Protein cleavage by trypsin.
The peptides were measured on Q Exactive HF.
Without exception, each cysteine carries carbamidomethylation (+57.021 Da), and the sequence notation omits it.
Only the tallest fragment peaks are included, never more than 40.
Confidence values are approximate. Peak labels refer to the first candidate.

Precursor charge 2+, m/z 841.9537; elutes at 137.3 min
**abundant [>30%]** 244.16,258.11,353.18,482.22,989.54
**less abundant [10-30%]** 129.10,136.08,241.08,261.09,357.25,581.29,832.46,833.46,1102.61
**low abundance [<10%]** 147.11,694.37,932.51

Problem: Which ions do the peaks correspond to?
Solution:
y_1: 147.11
y_2: 244.16
y_3: 357.25
y_8: 989.54
y_9: 1102.61
b_3: 353.18
b_4: 482.22
b_5: 581.29
b_6: 694.37
y_1-H2O: 129.10
QE internal: 258.11

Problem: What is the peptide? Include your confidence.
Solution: [-17.0265]-QLQEVLFEDLQLPK, 99%

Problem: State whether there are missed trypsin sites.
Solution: No site was missed.

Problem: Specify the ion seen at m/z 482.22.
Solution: It is b_4 at m/z 482.22: the first 4 residues (QLQE), charge 1+.

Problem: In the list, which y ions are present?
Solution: y1, y2, y3, y8 and y9.

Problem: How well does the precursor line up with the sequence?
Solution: Calc. m/z 841.9536, error +0.1 ppm.